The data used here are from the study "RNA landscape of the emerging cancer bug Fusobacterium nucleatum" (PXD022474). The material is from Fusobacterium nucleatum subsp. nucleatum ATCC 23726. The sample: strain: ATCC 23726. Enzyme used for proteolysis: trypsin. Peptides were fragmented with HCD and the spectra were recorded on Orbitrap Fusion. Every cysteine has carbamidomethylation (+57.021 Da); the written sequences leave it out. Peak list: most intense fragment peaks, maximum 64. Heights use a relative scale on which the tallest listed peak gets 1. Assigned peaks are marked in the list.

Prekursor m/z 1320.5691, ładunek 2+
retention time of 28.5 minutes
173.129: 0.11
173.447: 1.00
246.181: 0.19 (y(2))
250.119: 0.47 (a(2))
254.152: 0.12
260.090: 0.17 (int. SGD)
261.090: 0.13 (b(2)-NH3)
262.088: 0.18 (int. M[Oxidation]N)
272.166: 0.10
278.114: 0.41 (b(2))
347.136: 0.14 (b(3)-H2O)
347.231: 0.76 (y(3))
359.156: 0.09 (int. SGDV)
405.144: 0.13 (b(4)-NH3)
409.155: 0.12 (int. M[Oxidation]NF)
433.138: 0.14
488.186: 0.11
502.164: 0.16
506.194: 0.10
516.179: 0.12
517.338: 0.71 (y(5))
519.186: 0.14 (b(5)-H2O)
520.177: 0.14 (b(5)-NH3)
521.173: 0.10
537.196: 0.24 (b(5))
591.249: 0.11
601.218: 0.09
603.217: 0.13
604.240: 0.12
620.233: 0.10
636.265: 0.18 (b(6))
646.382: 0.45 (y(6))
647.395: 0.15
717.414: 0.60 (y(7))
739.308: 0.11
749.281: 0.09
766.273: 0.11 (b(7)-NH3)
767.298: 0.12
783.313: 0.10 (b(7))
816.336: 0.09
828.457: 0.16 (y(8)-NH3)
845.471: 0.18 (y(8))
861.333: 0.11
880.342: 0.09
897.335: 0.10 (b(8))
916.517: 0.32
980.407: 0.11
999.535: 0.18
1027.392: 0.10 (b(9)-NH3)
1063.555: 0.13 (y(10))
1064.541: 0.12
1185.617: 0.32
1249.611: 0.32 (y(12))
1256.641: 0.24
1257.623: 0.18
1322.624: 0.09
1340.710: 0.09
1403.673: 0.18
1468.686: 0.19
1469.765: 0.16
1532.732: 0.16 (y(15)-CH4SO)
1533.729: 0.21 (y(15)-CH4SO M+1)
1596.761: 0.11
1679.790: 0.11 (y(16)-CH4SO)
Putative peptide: NYSGDVM[Oxidation]NFEM[Oxidation]AGEMSQAEGITVK [99%]
PTMs: oxidation on M7 and oxidation on M11
Precursor error: +1.8 ppm
Explained intensity: 55%
From protein: phosphoenolpyruvate--glycerone phosphotransferase (dhaK, A0AAX3MB91)
Location: 105-128
Protein's organism: Fusobacterium nucleatum
Measured neutral mass: 2639.124 Da
Order not shown by the fragments: N1-Y2, S3-D5, F9-A12, G13-E14, M15-S16, G20-I21, V23-K24